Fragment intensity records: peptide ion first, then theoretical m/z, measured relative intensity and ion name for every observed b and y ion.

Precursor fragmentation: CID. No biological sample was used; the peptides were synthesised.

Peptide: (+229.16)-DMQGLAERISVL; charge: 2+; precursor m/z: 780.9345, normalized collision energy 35
345.197,20.00 "b1"
450.779,2.00 "y8²⁺"
476.238,4.00 "b2"
479.290,3.00 "y9²⁺"
543.319,2.00 "y10²⁺"
565.795,11.00 "b8²⁺"
587.388,13.00 "y5"
604.296,9.00 "b3"
608.840,60.01 "y11²⁺"
622.337,4.00 "b9²⁺"
661.318,12.00 "b4"
665.853,60.99 "b10²⁺"
715.387,100.00 "b11²⁺"
716.430,29.00 "y6"
774.402,1.00 "b5"
787.467,4.00 "y7"
845.439,12.00 "b6"
900.551,4.00 "y8"
957.573,12.00 "y9"
974.481,14.00 "b7"
1085.631,6.00 "y10"
1216.672,20.00 "y11"
1330.699,2.00 "b10"

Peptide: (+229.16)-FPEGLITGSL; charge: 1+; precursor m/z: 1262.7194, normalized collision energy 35
377.203,8.00 "y4"
474.291,1.00 "b2"
603.334,18.99 "b3"
660.355,16.00 "b4"
773.440,50.98 "b5"
886.488,100.00 "y9"
987.571,30.00 "b7"
1044.593,17.00 "b8"
1131.625,31.01 "b9"

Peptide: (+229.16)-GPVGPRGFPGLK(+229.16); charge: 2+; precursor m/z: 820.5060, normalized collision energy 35
287.192,10.00 "b1"
376.276,56.98 "y1"
384.244,3.00 "b2"
397.248,1.00 "b6²⁺"
425.758,1.00 "b7²⁺"
483.313,16.00 "b3"
489.360,13.00 "y2"
499.293,4.00 "b8²⁺"
540.334,18.01 "b4"
546.381,10.00 "y3"
547.819,2.00 "b9²⁺"
550.843,8.00 "y8²⁺"
576.330,10.00 "b10²⁺"
579.353,9.00 "y9²⁺"
628.887,3.00 "y10²⁺"
632.872,13.00 "b11²⁺"
637.387,3.00 "b5"
643.434,100.00 "y4"
677.414,33.01 "y11²⁺"
790.502,54.00 "y5"
793.488,36.01 "b6"
847.524,37.01 "y6"
850.510,7.00 "b7"
997.578,45.00 "b8"
1003.625,2.00 "y7"
1094.631,3.00 "b9"
1100.678,9.00 "y8"
1151.652,14.00 "b10"
1157.699,20.00 "y9"
1256.768,4.00 "y10"
1264.736,37.99 "b11"
1353.820,12.00 "y11"

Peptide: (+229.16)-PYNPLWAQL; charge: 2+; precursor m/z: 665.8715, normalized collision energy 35
260.160,14.64 "y2"
331.198,29.27 "y3"
490.286,14.64 "b2"
517.277,31.72 "y4"
604.329,48.78 "b3"
630.361,26.83 "y5"
701.382,4.88 "b4"
727.414,31.72 "y6"
814.466,85.41 "b5"
841.457,12.19 "y7"
1000.545,100.00 "b6"
1071.583,58.55 "b7"

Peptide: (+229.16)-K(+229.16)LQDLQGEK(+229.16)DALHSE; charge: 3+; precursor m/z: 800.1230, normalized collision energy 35
336.153,1.00 "y6²⁺"
350.760,2.00 "b2²⁺"
372.151,12.00 "y3"
414.789,5.00 "b3²⁺"
472.302,50.00 "b4²⁺"
485.235,2.00 "y4"
514.782,3.00 "y7²⁺"
528.845,5.00 "b5²⁺"
556.273,12.00 "y5"
579.304,5.00 "y8²⁺"
587.428,6.00 "b1"
592.874,16.00 "b6²⁺"
607.814,5.00 "y9²⁺"
621.385,5.00 "b7²⁺"
671.299,6.00 "y6"
671.844,4.00 "y10²⁺"
685.906,10.00 "b8²⁺"
700.512,3.00 "b2"
728.386,26.00 "y11²⁺"
785.899,5.00 "y12²⁺"
828.571,2.00 "b3"
864.535,11.00 "b9²⁺"
906.470,2.00 "y14²⁺"
922.048,93.99 "b10²⁺"
943.598,35.01 "b4"
957.567,39.99 "b11²⁺"
1014.109,100.00 "b12²⁺"
1028.557,5.00 "y7"
1056.682,5.00 "b5"
1082.638,4.00 "b13²⁺"
1157.600,1.00 "y8"
1184.740,5.00 "b6"
1214.621,7.00 "y9"
1241.762,1.00 "b7"
1370.804,3.00 "b8"
1455.764,6.00 "y11"

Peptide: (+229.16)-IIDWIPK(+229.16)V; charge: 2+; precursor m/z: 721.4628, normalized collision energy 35
343.254,11.00 "b1"
456.338,10.00 "b2"
475.344,3.00 "y2"
550.339,5.00 "y7²⁺"
571.365,70.02 "b3"
572.397,87.01 "y3"
662.923,100.00 "b7²⁺"
685.481,21.00 "y4"
757.445,18.01 "b4"
870.529,34.01 "b5"
871.560,58.98 "y5"
986.587,12.00 "y6"
1099.671,15.00 "y7"

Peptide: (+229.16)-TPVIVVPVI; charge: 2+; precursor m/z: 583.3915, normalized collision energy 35
328.223,60.01 "y3"
427.292,7.00 "y4"
428.271,2.00 "b2"
526.360,5.00 "y5"
527.339,4.00 "b3"
640.423,2.00 "b4"
739.492,9.00 "b5"
838.560,100.00 "b6"

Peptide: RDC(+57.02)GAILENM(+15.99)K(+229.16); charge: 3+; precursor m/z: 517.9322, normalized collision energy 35
216.587,2.02 "b3²⁺"
245.097,1.01 "b4²⁺"
262.159,8.08 "y2²⁺"
272.135,10.10 "b2"
280.616,2.02 "b5²⁺"
319.181,48.49 "y3²⁺"
337.158,9.09 "b6²⁺"
376.276,67.68 "y1"
383.702,31.32 "y4²⁺"
393.700,52.54 "b7²⁺"
432.166,13.13 "b3"
440.244,56.54 "y5²⁺"
458.221,46.46 "b8²⁺"
489.187,23.23 "b4"
496.786,66.65 "y6²⁺"
523.311,13.13 "y2"
532.305,4.04 "y7²⁺"
560.225,29.30 "b5"
588.760,83.84 "b10²⁺"
637.354,44.43 "y3"
640.831,27.27 "y9²⁺"
673.309,100.00 "b6"
698.344,22.22 "y10²⁺"
766.397,16.16 "y4"
786.393,60.60 "b7"
879.481,5.05 "y5"
915.435,24.24 "b8"
1029.478,3.03 "b9"

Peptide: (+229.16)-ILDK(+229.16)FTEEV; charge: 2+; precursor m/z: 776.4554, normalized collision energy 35
343.254,13.00 "b1"
456.338,7.00 "b2"
464.815,9.00 "b4²⁺"
477.219,1.00 "y4"
538.349,12.00 "b5²⁺"
571.365,62.99 "b3"
588.873,14.00 "b6²⁺"
624.288,1.00 "y5"
653.395,46.00 "b7²⁺"
717.916,100.00 "b8²⁺"
928.623,2.00 "b4"
981.545,54.00 "y6"
1075.692,2.00 "b5"
1096.572,11.00 "y7"
1176.739,1.00 "b6"
1209.656,18.01 "y8"
1305.782,1.00 "b7"

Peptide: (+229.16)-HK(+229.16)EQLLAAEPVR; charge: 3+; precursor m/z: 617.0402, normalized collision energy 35
175.119,3.00 "y1"
362.747,7.00 "b2²⁺"
367.229,4.00 "b1"
371.240,28.00 "y3"
427.268,21.00 "b3²⁺"
491.298,24.00 "b4²⁺"
500.283,3.00 "y4"
547.840,37.99 "b5²⁺"
563.317,4.00 "y10²⁺"
571.320,10.00 "y5"
604.382,38.99 "b6²⁺"
639.900,23.00 "b7²⁺"
642.357,13.00 "y6"
675.419,18.01 "b8²⁺"
724.487,3.00 "b2"
739.940,100.00 "b9²⁺"
741.946,12.00 "y11²⁺"
755.441,15.00 "y7"
788.467,13.00 "b10²⁺"
838.001,16.00 "b11²⁺"
853.530,2.00 "b3"
868.525,7.00 "y8"
996.584,5.00 "y9"
1125.626,2.00 "y10"

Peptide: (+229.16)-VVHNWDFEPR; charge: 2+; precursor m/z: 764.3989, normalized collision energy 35
272.172,56.01 "y2"
329.239,21.00 "b1"
401.214,2.00 "y3"
428.307,20.00 "b2"
482.220,1.00 "y7²⁺"
490.761,8.00 "b6²⁺"
548.283,85.01 "y4"
550.749,3.00 "y8²⁺"
564.295,3.00 "b7²⁺"
565.366,12.00 "b3"
600.283,2.00 "y9²⁺"
628.817,3.00 "b8²⁺"
663.310,5.00 "y5"
677.343,1.00 "b9²⁺"
679.409,13.00 "b4"
849.389,9.00 "y6"
865.488,7.00 "b5"
963.432,21.00 "y7"
980.515,100.00 "b6"
1100.491,29.00 "y8"
1127.583,7.00 "b7"
1199.559,29.00 "y9"
1256.626,64.99 "b8"
1353.679,2.00 "b9"

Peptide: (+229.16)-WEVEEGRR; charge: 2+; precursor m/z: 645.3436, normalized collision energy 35
331.220,1.00 "y2"
373.201,1.00 "y6²⁺"
388.242,14.00 "y3"
416.250,10.00 "b1"
517.284,18.01 "y4"
545.292,40.99 "b2"
558.288,33.01 "b7²⁺"
745.395,16.00 "y6"
773.403,47.00 "b4"
874.438,8.00 "y7"
902.446,39.99 "b5"
959.467,8.00 "b6"
1115.568,100.00 "b7"